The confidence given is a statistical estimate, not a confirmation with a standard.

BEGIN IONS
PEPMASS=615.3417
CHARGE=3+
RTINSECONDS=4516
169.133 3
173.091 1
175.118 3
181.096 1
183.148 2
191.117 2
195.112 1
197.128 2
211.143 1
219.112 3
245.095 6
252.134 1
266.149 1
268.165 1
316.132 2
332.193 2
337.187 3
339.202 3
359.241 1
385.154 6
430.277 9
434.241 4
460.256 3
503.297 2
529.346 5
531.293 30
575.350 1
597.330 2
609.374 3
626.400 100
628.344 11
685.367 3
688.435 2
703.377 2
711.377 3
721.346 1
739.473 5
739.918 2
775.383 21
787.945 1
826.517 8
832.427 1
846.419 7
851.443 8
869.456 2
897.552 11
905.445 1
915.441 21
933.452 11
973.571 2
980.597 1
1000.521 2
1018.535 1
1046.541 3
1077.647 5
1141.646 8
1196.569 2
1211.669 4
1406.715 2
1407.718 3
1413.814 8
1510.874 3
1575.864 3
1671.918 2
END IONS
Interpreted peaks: y1 at 175.12 | y3 at 359.24 | y4 at 430.28 | y5 at 529.35 | y6 at 626.40 | y7 at 739.47 | y8 at 826.52 | y9 at 897.55 | y11 at 1141.65 | y16(2+) at 787.95 | y17 at 1671.92 | b2 at 173.09 | b8 at 703.38 | y6-17 at 609.37 | y11-64 at 1077.65 | y15-64 at 1413.81 | y16-64 at 1510.87 | b3-18 at 252.13 | b8-18 at 685.37 | int. PV-28 at 169.13 | int. IP-28 at 183.15 | int. PP at 195.11 | int. PV at 197.13 | int. IP at 211.14 | int. PM[Oxidation] at 245.10 | int. PPA at 266.15 | int. PVA at 268.17 | int. APM[Oxidation] at 316.13 | int. PPAA at 337.19 | int. PVAA at 339.20 | int. PPPAA at 434.24 | int. PPPPA at 460.26 | int. PPPPAA at 531.29
Best candidate: ATPPPPAAPM[Oxidation]ASIPVAAIR, probability 99%
Formula: C83H138N22O23S
Calculated mass: 1843.0026 Da
Explained intensity: 64%
Bonds covered: 11 of 18
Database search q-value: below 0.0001
Protein: Dihydrolipoyllysine-residue succinyltransferase component of 2-oxoglutarate dehydrogenase complex, mitochondrial (g.42201, A0A1B6GT63)
Measured neutral mass: 1843.003 Da
Stretches of unproven order: A1-T2, P4-A8, P9-M10, A17-I18

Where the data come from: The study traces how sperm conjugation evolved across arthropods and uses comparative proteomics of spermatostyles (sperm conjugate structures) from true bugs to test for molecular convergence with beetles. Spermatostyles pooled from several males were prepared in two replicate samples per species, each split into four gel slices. Sample conditions: organism: Cuerna striata; material: spermatostyles (pooled from several males); extract: SDS-PAGE gel slice, in-gel tryptic digest; fraction: gel slice 2. Proteolytic enzyme: trypsin. Data were collected on Orbitrap Fusion Lumos.